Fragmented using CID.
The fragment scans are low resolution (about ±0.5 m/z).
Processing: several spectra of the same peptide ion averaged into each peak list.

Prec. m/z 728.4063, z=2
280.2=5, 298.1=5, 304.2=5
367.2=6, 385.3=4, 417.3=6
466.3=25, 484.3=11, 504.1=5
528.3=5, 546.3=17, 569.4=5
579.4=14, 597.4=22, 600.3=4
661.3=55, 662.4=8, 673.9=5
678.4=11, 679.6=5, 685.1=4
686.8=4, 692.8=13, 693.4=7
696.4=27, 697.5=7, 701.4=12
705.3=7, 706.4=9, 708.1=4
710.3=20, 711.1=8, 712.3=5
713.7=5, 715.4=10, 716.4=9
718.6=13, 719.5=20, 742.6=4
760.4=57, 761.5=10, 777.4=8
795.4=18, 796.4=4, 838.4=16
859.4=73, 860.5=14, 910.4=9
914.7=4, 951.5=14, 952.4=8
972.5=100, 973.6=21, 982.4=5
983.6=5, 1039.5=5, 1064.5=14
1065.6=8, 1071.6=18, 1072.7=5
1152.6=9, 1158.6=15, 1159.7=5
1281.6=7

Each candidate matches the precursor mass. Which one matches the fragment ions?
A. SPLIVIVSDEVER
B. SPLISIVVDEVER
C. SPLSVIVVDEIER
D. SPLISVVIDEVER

SPLSVIVVDEIER, choice C. Per candidate, the matched b and y ions number 9 for A, 8 for B, 21 for C and 11 for D.

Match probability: 99%
Annotated peaks:
280.2 b3-H2O
298.1 b3
304.2 y2
367.2 b4-H2O
385.3 b4
417.3 y3
466.3 b5-H2O
484.3 b5
528.3 y4-H2O
546.3 y4
569.4 a6
579.4 b6-H2O
597.4 b6
661.3 y5
662.4 y5 iso1
678.4 b7-H2O
679.6 b7-H2O iso1
685.1 y12^2+
696.4 b7
697.5 b7 iso1
719.5 p-H2O^2+
760.4 y6
761.5 y6 iso1
777.4 b8-H2O
795.4 b8
796.4 b8 iso1
859.4 y7
860.5 y7 iso1
910.4 b9
972.5 y8
973.6 y8 iso1
1039.5 b10
1071.6 y9
1072.7 y9 iso1
1152.6 b11
1158.6 y10
1159.7 y10 iso1
1281.6 b12